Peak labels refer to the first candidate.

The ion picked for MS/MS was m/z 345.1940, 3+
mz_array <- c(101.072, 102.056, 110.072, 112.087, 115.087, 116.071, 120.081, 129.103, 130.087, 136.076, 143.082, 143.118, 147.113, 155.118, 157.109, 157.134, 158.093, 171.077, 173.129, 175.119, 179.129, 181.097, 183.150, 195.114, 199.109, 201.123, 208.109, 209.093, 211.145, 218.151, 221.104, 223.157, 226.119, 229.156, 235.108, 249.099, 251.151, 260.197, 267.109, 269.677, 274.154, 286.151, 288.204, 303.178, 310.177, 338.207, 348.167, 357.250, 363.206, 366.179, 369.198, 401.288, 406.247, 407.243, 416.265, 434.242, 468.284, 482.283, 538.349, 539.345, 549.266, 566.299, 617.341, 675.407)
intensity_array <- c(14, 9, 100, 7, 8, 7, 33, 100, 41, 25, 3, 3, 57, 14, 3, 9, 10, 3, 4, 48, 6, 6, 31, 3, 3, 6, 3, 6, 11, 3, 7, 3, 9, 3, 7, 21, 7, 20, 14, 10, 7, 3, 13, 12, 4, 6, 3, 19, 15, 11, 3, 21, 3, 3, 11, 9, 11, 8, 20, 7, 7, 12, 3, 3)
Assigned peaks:
- 101.072: imm Q
- 129.103: y1-H2O
- 130.087: y1-NH3
- 136.076: imm Y
- 147.113: y1
- 179.129: y3(2+)
- 260.197: y2
- 274.154: b2-H2O
- 357.250: y3
- 363.206: b3
- 406.247: a4
- 434.242: b4
- 468.284: y4-NH3
- 549.266: b5
Proposed peptide: KYAADQPLK
Assignment confidence: 99%
Formula: C47H76N12O14
Explained intensity: 38%
Bonds covered: 6 of 8
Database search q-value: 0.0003
Observed mass: 1032.560 Da

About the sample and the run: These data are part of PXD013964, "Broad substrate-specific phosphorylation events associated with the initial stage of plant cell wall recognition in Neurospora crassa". The biological material was derived from Neurospora crassa. Recorded for this sample: strain: FGSC 2489; genotype: wild type; medium: Vogel's salts, pre-grown on 2% sucrose; treatment: cellobiose; dose: 0.5%; time: 2 minute. Protease: trypsin. The instrument in this experiment was Q Exactive.